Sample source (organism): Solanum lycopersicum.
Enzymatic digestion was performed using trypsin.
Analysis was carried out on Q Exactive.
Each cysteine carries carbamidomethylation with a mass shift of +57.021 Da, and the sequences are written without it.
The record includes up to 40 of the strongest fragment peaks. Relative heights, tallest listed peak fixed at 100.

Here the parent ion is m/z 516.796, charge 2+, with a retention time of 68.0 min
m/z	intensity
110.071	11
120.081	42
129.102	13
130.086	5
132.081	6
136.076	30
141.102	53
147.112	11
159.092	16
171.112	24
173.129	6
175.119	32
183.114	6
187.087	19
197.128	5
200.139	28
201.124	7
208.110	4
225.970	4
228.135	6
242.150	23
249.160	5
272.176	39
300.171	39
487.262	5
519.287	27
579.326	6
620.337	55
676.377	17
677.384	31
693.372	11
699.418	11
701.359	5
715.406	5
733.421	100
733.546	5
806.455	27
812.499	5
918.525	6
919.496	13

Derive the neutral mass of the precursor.
Take the m/z, subtract 1.00728, multiply what remains by 2, and you get 1031.577 Da.

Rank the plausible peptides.
LWLTSGSIR
Confidence in the match: confident, 99%

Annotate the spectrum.
159.092,Imm-W
173.129,internal SI-CO
175.119,y1
183.114,internal SI-H2O
201.124,internal SI
272.176,a2
300.171,b2
519.287,y5
620.337,y6
715.406,y7-H2O
733.421,y7
919.496,y8

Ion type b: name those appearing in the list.
b2.

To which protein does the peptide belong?
Methyltransferase (LOC101263378, A0A3Q7FCT5), residues 609 to 617.

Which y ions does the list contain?
y1, y5, y6, y7 and y8.